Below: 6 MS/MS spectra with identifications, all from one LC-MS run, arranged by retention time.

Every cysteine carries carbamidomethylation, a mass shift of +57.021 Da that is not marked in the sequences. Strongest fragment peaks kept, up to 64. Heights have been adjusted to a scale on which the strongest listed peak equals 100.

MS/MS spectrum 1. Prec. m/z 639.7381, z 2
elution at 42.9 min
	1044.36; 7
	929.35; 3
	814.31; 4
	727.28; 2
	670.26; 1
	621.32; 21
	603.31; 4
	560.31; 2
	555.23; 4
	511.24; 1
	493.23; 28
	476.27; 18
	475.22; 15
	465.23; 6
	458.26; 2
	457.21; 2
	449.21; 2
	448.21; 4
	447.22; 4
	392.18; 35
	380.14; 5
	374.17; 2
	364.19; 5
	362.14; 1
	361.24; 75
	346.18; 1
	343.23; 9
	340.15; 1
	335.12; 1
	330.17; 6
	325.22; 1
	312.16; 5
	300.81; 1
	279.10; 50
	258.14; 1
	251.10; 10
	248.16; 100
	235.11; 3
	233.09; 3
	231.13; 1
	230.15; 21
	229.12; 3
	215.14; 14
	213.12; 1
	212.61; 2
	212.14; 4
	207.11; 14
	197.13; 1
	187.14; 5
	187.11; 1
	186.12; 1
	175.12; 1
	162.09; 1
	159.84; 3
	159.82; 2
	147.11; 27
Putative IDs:
- SFDDSGN[Deamidated]GYCR (fairly confident, 90%)
What each peak is: 175.12: y1, 207.11: a2, 235.11: b2, 555.23: y4, 670.26: y5, 727.28: y6, 814.31: y7, 929.35: y8, 1044.36: y9

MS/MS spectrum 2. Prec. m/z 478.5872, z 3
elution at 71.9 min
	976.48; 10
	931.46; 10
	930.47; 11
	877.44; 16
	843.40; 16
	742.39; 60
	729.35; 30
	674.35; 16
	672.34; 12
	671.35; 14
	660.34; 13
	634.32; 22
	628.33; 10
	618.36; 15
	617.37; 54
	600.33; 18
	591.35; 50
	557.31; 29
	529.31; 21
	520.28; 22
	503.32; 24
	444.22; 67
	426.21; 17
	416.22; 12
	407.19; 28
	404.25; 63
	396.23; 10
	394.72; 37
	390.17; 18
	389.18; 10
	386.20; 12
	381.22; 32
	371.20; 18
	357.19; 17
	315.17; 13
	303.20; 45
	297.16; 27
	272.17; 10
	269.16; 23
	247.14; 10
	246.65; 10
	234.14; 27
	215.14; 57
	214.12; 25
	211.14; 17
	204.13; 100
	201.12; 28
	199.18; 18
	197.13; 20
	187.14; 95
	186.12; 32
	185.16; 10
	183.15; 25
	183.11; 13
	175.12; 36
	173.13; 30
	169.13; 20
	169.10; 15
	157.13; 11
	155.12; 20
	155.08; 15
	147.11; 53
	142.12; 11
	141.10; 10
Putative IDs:
- RAESLN[Deamidated]GNPLFSK (confident, 98%)
What each peak is: 147.11: y1, 234.14: y2, 357.19: b3, 381.22: y3, 416.22: a4, 426.21: b4-H2O, 444.22: b4, 529.31: a5, 557.31: b5, 591.35: y5, 672.34: b6, 729.35: b7, 843.40: b8, 877.44: y8

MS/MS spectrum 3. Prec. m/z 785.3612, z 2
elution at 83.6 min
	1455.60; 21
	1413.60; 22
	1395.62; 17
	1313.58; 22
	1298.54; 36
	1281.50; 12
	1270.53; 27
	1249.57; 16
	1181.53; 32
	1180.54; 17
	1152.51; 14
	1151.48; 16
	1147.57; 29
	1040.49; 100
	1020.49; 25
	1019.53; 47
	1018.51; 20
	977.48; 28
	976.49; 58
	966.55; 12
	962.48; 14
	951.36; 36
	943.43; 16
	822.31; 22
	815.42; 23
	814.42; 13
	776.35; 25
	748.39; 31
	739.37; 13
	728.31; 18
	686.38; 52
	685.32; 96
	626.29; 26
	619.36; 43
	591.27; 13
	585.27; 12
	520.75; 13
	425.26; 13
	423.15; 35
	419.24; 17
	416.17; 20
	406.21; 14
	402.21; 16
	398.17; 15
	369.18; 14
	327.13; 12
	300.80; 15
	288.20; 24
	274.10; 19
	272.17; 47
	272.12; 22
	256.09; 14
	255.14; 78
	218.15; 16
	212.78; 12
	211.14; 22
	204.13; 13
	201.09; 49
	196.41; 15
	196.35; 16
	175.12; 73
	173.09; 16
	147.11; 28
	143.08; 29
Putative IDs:
- AEAEAQAEELSFPR + a sodium ion in place of a proton (+21.982 Da) (site open) (fairly confident, 90%)
What each peak is: 173.09: a2, 175.12: y1, 201.09: b2, 255.14: y2-NH3, 272.12: b3, 272.17: y2, 402.21: y3-NH3, 419.24: y3, 423.15: b4, 619.36: y5, 685.32: y12(2+), 748.39: y6, 776.35: p-H2O(2+), 822.31: b8, 951.36: b9, 1147.57: y10, 1151.48: b11, 1298.54: b12, 1395.62: b13

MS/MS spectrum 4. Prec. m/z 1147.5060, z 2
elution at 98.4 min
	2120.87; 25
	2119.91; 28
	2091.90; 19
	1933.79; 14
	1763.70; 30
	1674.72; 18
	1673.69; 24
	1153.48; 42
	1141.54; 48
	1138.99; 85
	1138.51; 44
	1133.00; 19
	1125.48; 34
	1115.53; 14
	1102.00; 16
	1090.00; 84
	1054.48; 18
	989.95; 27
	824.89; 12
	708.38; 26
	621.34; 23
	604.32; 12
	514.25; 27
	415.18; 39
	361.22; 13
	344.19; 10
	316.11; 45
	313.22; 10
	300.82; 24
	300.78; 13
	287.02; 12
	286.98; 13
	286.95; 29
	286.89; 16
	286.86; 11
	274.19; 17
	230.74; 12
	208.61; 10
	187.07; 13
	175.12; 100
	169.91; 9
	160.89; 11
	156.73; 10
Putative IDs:
- DAEVVLCGGTESMSQSPYSVR with a sodium ion in place of a proton (+21.982 Da); the site is not settled (fairly confident, 90%)
What each peak is: 175.12: y1, 187.07: b2, 274.19: y2, 316.11: b3, 344.19: y3-NH3, 361.22: y3, 415.18: b4, 514.25: b5, 604.32: y5-NH3, 621.34: y5, 708.38: y6, 989.95: y18(2+), 1054.48: y9, 1090.00: y20(2+), 1125.48: a11, 1138.51: p-H2O(2+), 1138.99: p-NH3(2+), 1141.54: y10, 1153.48: b11, 1673.69: b16, 1763.70: y16-NH3, 1933.79: b18, 2091.90: a20, 2119.91: b20

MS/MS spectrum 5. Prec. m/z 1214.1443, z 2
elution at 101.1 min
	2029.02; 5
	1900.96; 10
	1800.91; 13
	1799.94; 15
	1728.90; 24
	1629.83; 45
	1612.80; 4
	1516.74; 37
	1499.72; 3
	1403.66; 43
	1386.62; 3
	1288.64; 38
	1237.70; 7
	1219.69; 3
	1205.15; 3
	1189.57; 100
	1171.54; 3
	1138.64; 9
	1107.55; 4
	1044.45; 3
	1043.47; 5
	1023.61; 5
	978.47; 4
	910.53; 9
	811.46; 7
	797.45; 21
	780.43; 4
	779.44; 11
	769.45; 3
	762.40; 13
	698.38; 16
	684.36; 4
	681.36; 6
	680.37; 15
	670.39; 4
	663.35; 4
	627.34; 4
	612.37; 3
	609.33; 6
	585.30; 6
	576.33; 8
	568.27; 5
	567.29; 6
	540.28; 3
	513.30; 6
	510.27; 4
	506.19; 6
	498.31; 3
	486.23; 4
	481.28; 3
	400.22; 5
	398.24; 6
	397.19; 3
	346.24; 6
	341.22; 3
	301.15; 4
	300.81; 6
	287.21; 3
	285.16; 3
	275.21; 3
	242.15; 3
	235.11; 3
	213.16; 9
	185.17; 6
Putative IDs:
- LVGQGATAVLLDVPNSEGETEAKK selected as M+1 (confident, 99%)
What each peak is: 185.17: a2, 213.16: b2, 275.21: y2, 285.16: int. VGQ, 301.15: int. GATA, 346.24: y3, 398.24: b4, 576.33: y5, 609.33: b7-H2O, 627.34: b7, 670.39: a8, 680.37: b8-H2O, 681.36: b8-NH3, 698.38: b8, 762.40: y7, 779.44: b9-H2O, 780.43: b9-NH3, 797.45: b9, 910.53: b10, 978.47: y9, 1023.61: b11, 1107.55: y22(2+), 1138.64: b12, 1171.54: y11-H2O, 1189.57: y11, 1219.69: b13-H2O, 1237.70: b13, 1288.64: y12, 1386.62: y13-NH3, 1403.66: y13, 1499.72: y14-NH3, 1516.74: y14, 1612.80: y15-NH3, 1629.83: y15, 1728.90: y16, 1799.94: y17, 1900.96: y18, 2029.02: y20

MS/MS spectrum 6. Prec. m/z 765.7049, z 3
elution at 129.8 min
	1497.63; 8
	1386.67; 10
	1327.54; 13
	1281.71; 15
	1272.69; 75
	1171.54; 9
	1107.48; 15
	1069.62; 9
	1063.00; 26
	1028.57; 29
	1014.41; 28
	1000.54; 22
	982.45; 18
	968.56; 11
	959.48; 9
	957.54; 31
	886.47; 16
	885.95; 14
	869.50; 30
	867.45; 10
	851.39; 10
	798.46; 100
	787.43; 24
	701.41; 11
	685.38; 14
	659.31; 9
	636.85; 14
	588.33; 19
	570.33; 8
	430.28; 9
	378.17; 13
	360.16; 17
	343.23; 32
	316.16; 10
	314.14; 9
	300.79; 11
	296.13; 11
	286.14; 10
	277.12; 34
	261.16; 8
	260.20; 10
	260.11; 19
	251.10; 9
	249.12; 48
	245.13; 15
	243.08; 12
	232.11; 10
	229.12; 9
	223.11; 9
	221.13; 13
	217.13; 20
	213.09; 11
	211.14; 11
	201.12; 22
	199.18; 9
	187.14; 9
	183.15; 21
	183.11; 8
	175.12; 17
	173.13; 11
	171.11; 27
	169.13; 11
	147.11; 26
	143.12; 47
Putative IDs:
- AVDDSYNVQPDTVAPIWNLR plus a sodium ion in place of a proton (+21.982 Da), site not determined (fairly confident, 90%)
What each peak is: 143.12: a2, 171.11: b2, 175.12: y1, 286.14: b3, 296.13: int. PDT-H2O, 314.14: int. PDT, 588.33: y4, 701.41: y5, 798.46: y6, 869.50: y7, 968.56: y8, 1014.41: b9, 1063.00: y18(2+), 1069.62: y9, 1281.71: y11, 1327.54: b12, 1497.63: b14

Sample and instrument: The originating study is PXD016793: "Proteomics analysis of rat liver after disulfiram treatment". The sample derives from Rattus norvegicus. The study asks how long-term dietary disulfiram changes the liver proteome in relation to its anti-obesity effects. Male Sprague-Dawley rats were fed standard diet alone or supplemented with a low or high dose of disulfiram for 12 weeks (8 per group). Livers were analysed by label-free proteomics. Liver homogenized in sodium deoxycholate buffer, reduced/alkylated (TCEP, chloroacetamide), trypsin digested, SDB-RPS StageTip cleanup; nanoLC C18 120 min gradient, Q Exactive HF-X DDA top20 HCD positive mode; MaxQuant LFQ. Protease for the digest: trypsin. The fragments were produced by HCD.